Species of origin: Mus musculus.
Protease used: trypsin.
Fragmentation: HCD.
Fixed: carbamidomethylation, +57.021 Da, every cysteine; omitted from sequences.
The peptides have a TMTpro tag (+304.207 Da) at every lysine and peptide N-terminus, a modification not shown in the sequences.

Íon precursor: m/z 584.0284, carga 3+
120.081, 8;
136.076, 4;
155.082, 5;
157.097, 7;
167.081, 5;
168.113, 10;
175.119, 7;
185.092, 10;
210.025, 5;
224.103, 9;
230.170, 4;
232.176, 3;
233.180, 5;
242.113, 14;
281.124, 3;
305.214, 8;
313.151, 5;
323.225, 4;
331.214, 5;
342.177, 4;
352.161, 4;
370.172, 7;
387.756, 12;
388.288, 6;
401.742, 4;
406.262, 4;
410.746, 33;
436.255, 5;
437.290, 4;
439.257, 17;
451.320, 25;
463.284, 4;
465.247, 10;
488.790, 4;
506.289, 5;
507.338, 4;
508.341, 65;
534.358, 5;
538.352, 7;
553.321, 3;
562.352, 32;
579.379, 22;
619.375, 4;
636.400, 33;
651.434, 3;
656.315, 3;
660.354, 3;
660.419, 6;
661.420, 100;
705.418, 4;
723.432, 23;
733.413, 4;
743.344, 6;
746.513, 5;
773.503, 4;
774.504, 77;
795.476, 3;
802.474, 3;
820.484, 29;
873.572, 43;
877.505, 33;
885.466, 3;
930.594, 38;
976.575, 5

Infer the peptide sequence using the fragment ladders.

The 3+ precursor ion, m/z 584.0284, has neutral mass 1749.063 Da.

y ions read from the C-terminal end; the starting point is water plus a proton (19.018):
y1 451.320: +432.302 = K(+304.21)
y2 508.341: +57.021 = G
y3 579.379: +71.038 = A
y4 636.400: +57.021 = G
y5 723.432: +87.032 = S
y6 820.484: +97.052 = P
y7 877.505: +57.021 = G
y8 976.575: +99.070 = V
Remainder from the last y ion to MH+: 773.50 = a gap, not read here

b ions: N-terminus first, starting mass one proton (1.007):
b1 406.262: +405.255 = T with the terminal +304.21
b2 463.284: +57.022 = G
b3 562.352: +99.068 = V
b4 661.420: +99.068 = V
b5 774.504: +113.084 = L/I
b6 873.572: +99.068 = V
b7 930.594: +57.022 = G

The peptide in the match is TGVVIVGPSGAGK, at 1749.065 Da by calculation. These steps cannot tell L from I.

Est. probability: 0.99
Fragment annotation:
y1 +K: 451.320
y2 +G: 508.341
y3 +A: 579.379
y4 +G: 636.400
y5 +S: 723.432
y6 +P: 820.484
y6 2+: 410.746
y7 +G: 877.505
y7 2+: 439.257
y8 +V: 976.575
y8 2+: 488.790
b1 +T: 406.262
b2 +G: 463.284
b3 +V: 562.352
b4 +V: 661.420
b5 +I: 774.504
b6 +V: 873.572
b7 +G: 930.594
y4-NH3: 619.375
y5-H2O: 705.418
y6-H2O: 802.474
y6-H2O 2+: 401.742
a3: 534.358
a5: 746.513
internal GP: 155.082
internal GV: 157.097
internal PS-H2O: 167.081
internal PS: 185.092
internal GPS-H2O: 224.103
internal GPS: 242.113
internal PSGA: 313.151
internal PSGAG: 370.172
tag ion: 305.214